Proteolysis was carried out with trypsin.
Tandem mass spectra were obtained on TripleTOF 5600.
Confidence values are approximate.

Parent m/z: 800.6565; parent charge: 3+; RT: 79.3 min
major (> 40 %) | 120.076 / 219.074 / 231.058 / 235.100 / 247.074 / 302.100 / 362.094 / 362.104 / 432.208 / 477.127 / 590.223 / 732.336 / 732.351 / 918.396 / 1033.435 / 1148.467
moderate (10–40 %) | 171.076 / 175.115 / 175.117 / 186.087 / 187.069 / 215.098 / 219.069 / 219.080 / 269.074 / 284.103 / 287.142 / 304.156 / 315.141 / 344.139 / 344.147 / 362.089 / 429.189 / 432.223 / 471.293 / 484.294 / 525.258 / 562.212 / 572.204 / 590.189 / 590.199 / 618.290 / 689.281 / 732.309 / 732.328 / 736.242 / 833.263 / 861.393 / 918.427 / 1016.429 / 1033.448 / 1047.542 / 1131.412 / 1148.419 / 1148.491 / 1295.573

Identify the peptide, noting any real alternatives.
DMDDLVDADDFDDGENWQER
Probability correct: 99%

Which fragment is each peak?
175.117 [y1], 304.156 [y2], 432.223 [y3], 618.290 [y4], 732.336 [y5], 861.393 [y6], 918.396 [y7], 1033.435 [y8], 1148.467 [y9], 247.074 [b2], 362.104 [b3], 477.127 [b4], 590.223 [b5], 689.281 [b6], 1131.412 [y9-NH3], 572.204 [b5-H2O], 219.080 [a2], 302.100 [DAD internal], 344.147 [DDL internal], 429.189 [NWQ internal]